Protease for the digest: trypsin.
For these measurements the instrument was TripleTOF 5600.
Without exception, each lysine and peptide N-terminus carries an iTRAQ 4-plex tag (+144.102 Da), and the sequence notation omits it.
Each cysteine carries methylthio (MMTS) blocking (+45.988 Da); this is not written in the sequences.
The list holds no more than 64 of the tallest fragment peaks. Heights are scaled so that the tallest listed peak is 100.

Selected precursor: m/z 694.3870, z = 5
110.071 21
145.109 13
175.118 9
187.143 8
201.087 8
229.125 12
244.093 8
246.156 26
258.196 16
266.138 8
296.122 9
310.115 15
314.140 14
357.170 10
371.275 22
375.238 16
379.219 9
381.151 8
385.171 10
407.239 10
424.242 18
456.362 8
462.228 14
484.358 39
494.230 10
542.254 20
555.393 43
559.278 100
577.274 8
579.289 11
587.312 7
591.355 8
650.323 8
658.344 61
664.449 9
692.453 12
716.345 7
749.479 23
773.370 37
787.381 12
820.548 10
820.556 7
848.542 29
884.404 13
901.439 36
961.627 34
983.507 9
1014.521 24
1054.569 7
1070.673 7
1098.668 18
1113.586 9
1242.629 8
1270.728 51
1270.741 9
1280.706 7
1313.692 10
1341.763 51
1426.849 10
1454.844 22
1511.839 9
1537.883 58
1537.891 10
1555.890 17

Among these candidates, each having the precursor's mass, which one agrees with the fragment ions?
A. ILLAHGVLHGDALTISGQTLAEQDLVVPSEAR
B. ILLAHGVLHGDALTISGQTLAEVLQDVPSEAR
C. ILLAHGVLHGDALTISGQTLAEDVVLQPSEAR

Candidate B, ILLAHGVLHGDALTISGQTLAEVLQDVPSEAR. Matched fragment ions of the b and y series: 22 for A, 24 for B and 20 for C.

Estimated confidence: 0.99
Assigned peaks: 175.12 (y1 +R) | 246.16 (y2 +A) | 462.23 (y4 +SE) | 559.28 (y5 +P) | 658.34 (y6 +V) | 773.37 (y7 +D) | 901.44 (y8 +Q) | 1014.52 (y9 +L) | 1113.59 (y10 +V) | 1242.63 (y11 +E) | 1313.69 (y12 +A) | 258.20 (b1 +I) | 371.28 (b2 +L) | 484.36 (b3 +L) | 555.39 (b4 +A) | 692.45 (b5 +H) | 749.48 (b6 +G) | 375.24 (b6^2) | 848.54 (b7 +V) | 961.63 (b8 +L) | 1098.67 (b9 +H) | 1270.74 (b11 +GD) | 424.24 (b11^3) | 1341.76 (b12 +A) | 1454.84 (b13 +L) | 1555.89 (b14 +T) | 229.13 (y2-NH3) | 542.25 (y5-NH3) | 884.40 (y8-NH3) | 1537.89 (b14-H2O) | 456.36 (a3) | 820.55 (a7) | 1426.85 (a13) | 201.09 (AE internal) | 244.09 (QD internal) | 310.12 (HGD internal) | 381.15 (HGDA internal) | 385.17 (PSEA internal) | 407.24 (HGVL internal) | 110.07 (Imm-H) | 145.11 (cleaved tag)